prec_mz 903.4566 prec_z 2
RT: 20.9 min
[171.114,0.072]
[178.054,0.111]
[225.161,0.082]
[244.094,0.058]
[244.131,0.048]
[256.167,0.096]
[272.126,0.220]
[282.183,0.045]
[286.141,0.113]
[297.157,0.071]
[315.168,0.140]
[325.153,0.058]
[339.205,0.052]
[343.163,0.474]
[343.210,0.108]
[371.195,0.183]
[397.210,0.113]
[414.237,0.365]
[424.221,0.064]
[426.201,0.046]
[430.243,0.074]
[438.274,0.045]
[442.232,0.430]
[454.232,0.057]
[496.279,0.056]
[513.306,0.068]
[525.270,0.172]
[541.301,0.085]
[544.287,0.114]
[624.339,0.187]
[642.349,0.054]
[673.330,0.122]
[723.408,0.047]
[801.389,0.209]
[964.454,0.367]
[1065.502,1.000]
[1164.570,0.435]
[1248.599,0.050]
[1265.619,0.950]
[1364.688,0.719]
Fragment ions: 343.210 -> y3 +PAR; 430.243 -> y4 +S; 544.287 -> y5 +N; 673.330 -> y6 +E; 801.389 -> y7 +Q; 964.454 -> y8 +Y; 1065.502 -> y9 +T; 1164.570 -> y10 +V; 1265.619 -> y11 +T; 1364.688 -> y12 +V; 171.114 -> b2 +VA; 286.141 -> b3 +D; 343.163 -> b4 +G; 442.232 -> b5 +V; 541.301 -> b6 +V; 642.349 -> b7 +T; 1248.599 -> y11-NH3; 325.153 -> b4-H2O; 424.221 -> b5-H2O; 624.339 -> b7-H2O; 723.408 -> b8-H2O; 315.168 -> a4; 414.237 -> a5; 513.306 -> a6; 244.094 -> internal-EN; 256.167 -> internal-GVV; 272.126 -> internal-DGV; 371.195 -> internal-DGVV
Call: VADGVVTVTYQENSPAR
Certainty: 0.99
PTMs: none
Calculated mass: 1804.8955 Da
Measured neutral mass: 1804.899 Da

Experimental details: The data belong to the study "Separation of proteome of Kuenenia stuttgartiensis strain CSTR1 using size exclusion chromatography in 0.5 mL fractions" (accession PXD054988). Biological source: Candidatus Kuenenia stuttgartensis. Conditions of this sample: run type: fraction series; strain: CSTR1; material: cell extract; extract: size exclusion fraction F3 (0.5 mL); fraction: F3. The peptides result from digestion with trypsin. For these measurements the instrument was Orbitrap Fusion and fragmentation was done by HCD.